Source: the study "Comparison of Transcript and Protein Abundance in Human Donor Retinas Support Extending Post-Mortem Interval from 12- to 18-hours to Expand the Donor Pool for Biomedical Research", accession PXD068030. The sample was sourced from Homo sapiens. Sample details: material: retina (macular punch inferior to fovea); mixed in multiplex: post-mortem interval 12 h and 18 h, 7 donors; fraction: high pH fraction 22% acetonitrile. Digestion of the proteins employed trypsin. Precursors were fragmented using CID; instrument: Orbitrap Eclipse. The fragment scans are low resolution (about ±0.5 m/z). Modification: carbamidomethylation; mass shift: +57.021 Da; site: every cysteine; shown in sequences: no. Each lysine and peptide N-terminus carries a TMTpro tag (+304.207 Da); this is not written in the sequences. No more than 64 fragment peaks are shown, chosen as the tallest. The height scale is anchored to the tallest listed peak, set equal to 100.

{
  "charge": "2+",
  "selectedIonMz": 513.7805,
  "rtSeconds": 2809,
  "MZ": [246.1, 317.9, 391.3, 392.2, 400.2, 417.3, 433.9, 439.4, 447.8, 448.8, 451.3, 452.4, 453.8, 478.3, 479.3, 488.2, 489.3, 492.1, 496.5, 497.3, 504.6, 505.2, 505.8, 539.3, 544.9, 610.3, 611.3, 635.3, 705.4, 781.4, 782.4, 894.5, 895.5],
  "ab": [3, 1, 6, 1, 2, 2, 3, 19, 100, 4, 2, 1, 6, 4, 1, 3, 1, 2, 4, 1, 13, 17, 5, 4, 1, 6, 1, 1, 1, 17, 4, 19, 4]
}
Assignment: SFAGNLN, 99%
Precursor mass error: -0.2 ppm
Backbone bonds with an ion: 4 of 6
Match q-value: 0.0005
Protein: ATP-dependent 6-phosphofructokinase, platelet type (PFKP, Q01813)
Observed mass: 1025.546 Da
Cleavage: one end was not made by the enzyme
Residues the ladder does not order: S1-F2, G4-N5
Peak labels: {"y2": 246.1, "y4": 417.3, "y5": 488.2, "b2": 539.3, "b3": 610.3, "b5": 781.4, "b6": 894.5, "y4-NH3": 400.2, "p-H2O++": 504.6, "y5 M+1": 489.3, "b3 M+1": 611.3, "b5 M+1": 782.4, "b6 M+1": 895.5}